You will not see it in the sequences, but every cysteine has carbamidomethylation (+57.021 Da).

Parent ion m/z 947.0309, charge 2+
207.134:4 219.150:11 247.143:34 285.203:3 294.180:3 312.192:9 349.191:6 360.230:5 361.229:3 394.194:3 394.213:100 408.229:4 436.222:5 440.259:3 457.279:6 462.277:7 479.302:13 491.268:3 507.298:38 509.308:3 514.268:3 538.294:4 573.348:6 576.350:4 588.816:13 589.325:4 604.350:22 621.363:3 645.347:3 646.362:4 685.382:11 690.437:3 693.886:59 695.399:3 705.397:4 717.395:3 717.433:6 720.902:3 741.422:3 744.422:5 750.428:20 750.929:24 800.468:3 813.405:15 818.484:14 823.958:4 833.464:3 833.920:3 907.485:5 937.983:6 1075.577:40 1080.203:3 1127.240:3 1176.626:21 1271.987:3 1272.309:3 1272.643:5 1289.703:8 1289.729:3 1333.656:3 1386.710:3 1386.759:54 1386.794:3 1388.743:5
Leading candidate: VFFLPITPAYVEQ(deam)VIR (confidence 95%)
Mods: deamidation on Q13; Molecular formula: C93H141N19O23; Precursor mass error: +1.3 ppm; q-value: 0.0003; Order taken from the database: V1-F2, P8-A9, E12-R16
Peaks accounted for: 219.150 -> a2, 247.143 -> b2, 294.180 -> int PIT-H2O, 312.192 -> int PIT, 394.213 -> b3, 408.229 -> int FFL, 479.302 -> a4, 507.298 -> b4, 538.294 -> y9++, 576.350 -> a5, 588.816 -> y10++, 604.350 -> b5, 645.347 -> y5, 685.382 -> y12-NH3++, 693.886 -> y12++, 717.433 -> b6, 741.422 -> y13-H2O++, 744.422 -> y6, 750.428 -> y13++, 750.929 -> y13++ 13C, 800.468 -> b7-H2O, 818.484 -> b7, 823.958 -> y14++, 907.485 -> y7, 1075.577 -> y9, 1176.626 -> y10, 1289.703 -> y11, 1386.759 -> y12

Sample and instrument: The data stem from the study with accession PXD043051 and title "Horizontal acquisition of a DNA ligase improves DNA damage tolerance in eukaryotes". The biological source of the sample is Adineta vaga. Experimental condition: material: whole animal soluble protein extract. The proteins had been digested by trypsin. Recorded on timsTOF Pro.